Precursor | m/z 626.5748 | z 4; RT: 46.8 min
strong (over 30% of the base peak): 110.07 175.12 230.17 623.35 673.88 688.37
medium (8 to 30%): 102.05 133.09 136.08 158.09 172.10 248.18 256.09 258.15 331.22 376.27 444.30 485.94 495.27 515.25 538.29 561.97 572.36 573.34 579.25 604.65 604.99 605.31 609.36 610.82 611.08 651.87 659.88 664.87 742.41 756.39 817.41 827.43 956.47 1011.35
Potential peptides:
1. [TMT6plex]-TLEDEAK[TMT6plex]THEAQIQEM[Oxidation]R (confidence 0.99)
Modifications: a TMT 6/10/11-plex tag on the N-terminus, a TMT 6/10/11-plex tag on K7 and oxidation on M16; Share of listed intensity explained: 76%; Bonds covered: 13 of 16; Protein match: Myosin-9 (Myh9, Q8VDD5); Location: 1175-1191; Taxon: Mus musculus; Observed mass: 2502.270 Da; Residues whose order the peaks leave open: A6-K7, Q14-M16
Annotation: 110.07 immonium H; 230.17 tag ion; 673.88 b8 2+; 623.35 b7 2+; 688.37 b4; 175.12 y1; 538.29 b10 3+; 102.05 immonium E; 664.87 b8-H2O 2+; 258.15 y2-CH4SO; 827.43 y7-CH4SO; 561.97 b11 3+; 515.25 y4-CH4SO; 604.99 b12 3+ isotope; 573.34 b3; 495.27 b9 3+; 756.39 y6-CH4SO; 604.65 b12 3+; 444.30 b2; 956.47 y8-CH4SO; 817.41 b5; 579.25 y4; 331.22 b1; 158.09 y1-NH3; 742.41 b9 2+

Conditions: Species of origin: Mus musculus. Sample details: material: CD4+ T cell blasts; extract: streptavidin affinity purification; mixed: p110δ-AviTag vs control pull-down, unstimulated vs TCR-stimulated. Enzymatic digestion was performed using trypsin. Instrument and fragmentation method: Q Exactive Plus, HCD.